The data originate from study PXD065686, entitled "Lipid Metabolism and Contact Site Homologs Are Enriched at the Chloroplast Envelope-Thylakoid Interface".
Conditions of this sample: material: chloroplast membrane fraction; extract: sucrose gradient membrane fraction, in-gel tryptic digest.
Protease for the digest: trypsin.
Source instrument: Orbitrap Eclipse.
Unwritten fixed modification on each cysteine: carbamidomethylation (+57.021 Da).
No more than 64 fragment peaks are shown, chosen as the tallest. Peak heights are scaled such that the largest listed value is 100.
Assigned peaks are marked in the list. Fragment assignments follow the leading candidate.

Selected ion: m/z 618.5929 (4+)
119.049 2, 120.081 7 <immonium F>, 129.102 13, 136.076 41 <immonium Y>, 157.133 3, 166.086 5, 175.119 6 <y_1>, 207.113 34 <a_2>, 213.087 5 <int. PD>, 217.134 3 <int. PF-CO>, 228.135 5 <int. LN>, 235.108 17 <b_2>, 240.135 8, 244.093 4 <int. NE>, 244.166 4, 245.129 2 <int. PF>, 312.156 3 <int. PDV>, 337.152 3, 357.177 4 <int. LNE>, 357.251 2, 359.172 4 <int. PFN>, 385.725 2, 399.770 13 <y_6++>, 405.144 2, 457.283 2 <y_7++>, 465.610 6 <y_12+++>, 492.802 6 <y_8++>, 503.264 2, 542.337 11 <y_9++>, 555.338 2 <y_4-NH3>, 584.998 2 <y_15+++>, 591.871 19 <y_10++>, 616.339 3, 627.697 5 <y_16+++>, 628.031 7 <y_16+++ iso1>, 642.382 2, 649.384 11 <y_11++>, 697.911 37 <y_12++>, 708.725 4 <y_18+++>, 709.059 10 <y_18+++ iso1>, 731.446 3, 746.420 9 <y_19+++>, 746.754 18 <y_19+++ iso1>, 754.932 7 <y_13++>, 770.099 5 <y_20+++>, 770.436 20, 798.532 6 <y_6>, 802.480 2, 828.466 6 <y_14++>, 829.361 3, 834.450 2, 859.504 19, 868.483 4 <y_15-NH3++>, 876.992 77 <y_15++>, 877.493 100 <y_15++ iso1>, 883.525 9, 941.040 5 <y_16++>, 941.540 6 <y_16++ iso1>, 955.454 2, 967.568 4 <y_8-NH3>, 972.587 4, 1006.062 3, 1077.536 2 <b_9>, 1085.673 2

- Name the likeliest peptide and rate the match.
  YALNEKPFNPDVVADLIQLRR
Conf.: 99%
Probable second peptide in the scan: VKTEALQLIGAFQVLPK (3+), giving 244.166 y_2; 357.251 y_3; 642.382 b_6; 731.446 y_6; 802.480 y_7; 859.504 y_8; 883.525 b_8; 972.587 y_9; 1085.673 y_10